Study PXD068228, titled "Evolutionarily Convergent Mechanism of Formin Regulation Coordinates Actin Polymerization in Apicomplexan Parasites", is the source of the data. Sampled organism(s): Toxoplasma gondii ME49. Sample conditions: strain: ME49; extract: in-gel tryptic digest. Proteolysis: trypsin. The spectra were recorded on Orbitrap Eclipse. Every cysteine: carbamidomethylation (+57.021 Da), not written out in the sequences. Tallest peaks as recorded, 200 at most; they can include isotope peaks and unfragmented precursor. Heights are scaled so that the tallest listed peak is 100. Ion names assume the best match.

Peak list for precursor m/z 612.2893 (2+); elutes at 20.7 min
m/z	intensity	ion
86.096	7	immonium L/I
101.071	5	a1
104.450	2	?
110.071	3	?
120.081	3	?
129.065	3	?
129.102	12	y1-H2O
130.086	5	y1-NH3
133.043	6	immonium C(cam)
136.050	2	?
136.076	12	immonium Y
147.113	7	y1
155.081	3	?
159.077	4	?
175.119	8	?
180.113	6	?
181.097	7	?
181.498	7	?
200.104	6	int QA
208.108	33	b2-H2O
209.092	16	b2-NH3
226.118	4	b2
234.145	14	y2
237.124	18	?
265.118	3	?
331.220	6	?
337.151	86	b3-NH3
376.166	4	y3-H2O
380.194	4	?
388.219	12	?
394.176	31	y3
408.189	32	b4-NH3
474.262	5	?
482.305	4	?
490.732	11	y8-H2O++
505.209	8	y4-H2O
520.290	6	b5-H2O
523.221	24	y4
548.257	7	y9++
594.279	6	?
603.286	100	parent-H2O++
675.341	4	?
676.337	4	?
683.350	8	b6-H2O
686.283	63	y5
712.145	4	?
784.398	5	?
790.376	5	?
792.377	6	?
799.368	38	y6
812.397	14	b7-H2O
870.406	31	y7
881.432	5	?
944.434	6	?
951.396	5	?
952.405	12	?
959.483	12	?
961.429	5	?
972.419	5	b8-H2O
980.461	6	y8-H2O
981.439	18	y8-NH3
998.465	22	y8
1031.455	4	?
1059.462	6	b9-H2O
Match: QPQALYECSK
Est. probability: 99%
Modified residues: only the fixed ones
Elemental formula: C52H82N14O18S
Monoisotopic mass: 1222.5652 Da
Precursor mass error: -1.0 ppm
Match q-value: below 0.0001
Protein match: CRAL-TRIO domain-containing protein (TGME49_215160, A0A125YPS2)
Neutral mass: 1222.564 Da
Order taken from the database: none